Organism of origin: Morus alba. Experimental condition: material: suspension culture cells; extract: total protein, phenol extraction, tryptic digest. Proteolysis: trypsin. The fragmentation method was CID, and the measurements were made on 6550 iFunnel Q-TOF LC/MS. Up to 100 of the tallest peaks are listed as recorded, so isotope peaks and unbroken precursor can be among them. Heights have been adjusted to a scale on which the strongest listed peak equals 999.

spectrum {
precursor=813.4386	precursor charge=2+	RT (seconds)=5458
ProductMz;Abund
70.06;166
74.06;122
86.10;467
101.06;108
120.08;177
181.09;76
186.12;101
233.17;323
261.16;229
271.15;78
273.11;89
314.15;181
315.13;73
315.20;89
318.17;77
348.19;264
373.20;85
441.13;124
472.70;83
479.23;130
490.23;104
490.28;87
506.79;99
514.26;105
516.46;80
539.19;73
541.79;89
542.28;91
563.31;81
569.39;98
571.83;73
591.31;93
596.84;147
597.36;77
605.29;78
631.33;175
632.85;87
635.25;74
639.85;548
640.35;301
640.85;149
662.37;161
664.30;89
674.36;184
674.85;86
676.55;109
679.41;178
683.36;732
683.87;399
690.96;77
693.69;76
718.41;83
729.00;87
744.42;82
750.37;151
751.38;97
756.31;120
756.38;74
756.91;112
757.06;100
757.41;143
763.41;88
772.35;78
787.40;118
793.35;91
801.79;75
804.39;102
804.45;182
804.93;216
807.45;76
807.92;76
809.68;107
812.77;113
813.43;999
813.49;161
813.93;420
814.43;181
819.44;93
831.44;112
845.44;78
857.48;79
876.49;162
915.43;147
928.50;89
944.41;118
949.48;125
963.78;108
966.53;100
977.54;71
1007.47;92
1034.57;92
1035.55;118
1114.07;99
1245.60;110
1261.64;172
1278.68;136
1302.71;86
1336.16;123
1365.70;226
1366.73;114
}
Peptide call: LFSPFGTITSAVVMR
Chance of being right: 99%
Modified residues: none | Calculated mass: 1624.8647 Da | Share of listed intensity explained: 43% | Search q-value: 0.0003 | Protein match: Polyadenylate-binding protein (L484_002728, W9QI86) | Measured neutral mass: 1624.863 Da
Ions assigned: 70.06: immonium P; 86.10: immonium L/I; 120.08: immonium F; 233.17: a2; 261.16: b2; 348.19: b3; 373.20: y7-18(2+); 591.31: y11(2+); 631.33: b6-18; 639.85: y12(2+); 640.35: y12(2+)+i; 662.37: y6; 674.36: y13-18(2+); 683.36: y13(2+); 683.87: y13(2+)+i; 750.37: b7; 751.38: b7+i; 756.91: y14(2+); 757.41: y14(2+)+i; 763.41: y7; 804.45: parent-18(2+); 804.93: parent-17(2+); 845.44: b8-18; 876.49: y8; 977.54: y9; 1034.57: y10; 1261.64: y12-17; 1278.68: y12; 1302.71: b13-18; 1365.70: y13